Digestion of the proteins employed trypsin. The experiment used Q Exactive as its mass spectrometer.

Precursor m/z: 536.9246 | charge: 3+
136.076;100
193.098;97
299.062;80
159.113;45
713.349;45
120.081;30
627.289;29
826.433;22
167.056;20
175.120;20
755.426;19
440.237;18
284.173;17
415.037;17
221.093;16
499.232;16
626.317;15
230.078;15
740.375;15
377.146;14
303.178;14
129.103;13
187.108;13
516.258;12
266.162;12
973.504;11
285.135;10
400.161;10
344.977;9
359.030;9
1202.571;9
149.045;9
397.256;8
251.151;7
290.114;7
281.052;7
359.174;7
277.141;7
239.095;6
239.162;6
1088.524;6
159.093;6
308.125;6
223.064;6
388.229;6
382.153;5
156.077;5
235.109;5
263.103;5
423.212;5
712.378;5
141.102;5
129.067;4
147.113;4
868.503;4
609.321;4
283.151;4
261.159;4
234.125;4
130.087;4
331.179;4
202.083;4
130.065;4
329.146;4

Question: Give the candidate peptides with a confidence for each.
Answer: GYSVNDFLSWHQR
Match probability: 99%

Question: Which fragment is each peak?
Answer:
136.076: imm. Y
193.098: a(2)
159.113: internal-SV-CO
713.349: y(5)
120.081: imm. F
826.433: y(6)
175.120: y(1)
440.237: y(3)
221.093: b(2)
626.317: y(4)
230.078: internal-ND
377.146: internal-NDF
303.178: y(2)
187.108: internal-SV
973.504: y(7)
1202.571: y(9)
290.114: b(3)-H2O
1088.524: y(8)
159.093: imm. W
308.125: b(3)
235.109: internal-DF-CO
263.103: internal-DF
423.212: y(3)-NH3
261.159: internal-FL
202.083: internal-ND-CO
329.146: internal-VND
Probable second peptide in the scan: HFDVQLIGGMILHK (3+, m/z 536.63): y(1) 147.113, y(2) 284.173, b(2) 285.135, y(3) 397.256, b(3) 400.161, b(4) 499.232, b(5) 627.289, b(6) 740.375, y(7) 755.426, y(8) 868.503